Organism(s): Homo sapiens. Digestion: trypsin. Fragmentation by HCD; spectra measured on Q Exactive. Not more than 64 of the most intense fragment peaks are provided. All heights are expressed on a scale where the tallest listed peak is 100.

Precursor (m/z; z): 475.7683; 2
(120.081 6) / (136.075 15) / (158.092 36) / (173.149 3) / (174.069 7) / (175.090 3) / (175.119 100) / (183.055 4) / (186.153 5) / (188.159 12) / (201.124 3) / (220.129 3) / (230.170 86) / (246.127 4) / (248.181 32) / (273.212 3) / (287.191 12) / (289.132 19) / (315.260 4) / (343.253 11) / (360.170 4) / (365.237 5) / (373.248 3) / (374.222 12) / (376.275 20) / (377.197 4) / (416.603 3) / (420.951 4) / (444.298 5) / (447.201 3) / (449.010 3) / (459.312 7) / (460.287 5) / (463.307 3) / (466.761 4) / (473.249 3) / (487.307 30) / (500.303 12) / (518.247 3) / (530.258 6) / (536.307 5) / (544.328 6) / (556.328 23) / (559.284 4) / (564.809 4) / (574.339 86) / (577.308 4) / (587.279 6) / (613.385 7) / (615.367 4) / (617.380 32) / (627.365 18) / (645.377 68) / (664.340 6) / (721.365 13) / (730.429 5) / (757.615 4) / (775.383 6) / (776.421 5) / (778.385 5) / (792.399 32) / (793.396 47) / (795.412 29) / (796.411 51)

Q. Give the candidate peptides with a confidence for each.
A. (+229.16)-GSLSAMR, probability 0.99

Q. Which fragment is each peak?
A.
175.12 → y1
377.20 → y3
577.31 → y5
664.34 → y6
287.19 → b1
374.22 → b2
487.31 → b3
574.34 → b4
645.38 → b5
776.42 → b6
158.09 → y1-NH3
289.13 → y2-NH3
360.17 → y3-NH3
447.20 → y4-NH3
556.33 → b4-H2O
627.37 → b5-H2O
459.31 → a3
617.38 → a5
466.76 → precursor-H2O++
201.12 → internal-SL
230.17 → tag ion

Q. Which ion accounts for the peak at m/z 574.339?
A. For m/z 574.339, the assignment is b4: the first 4 residues (GSLS), charge 1+.

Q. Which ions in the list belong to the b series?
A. b1, b2, b3, b4, b5 and b6.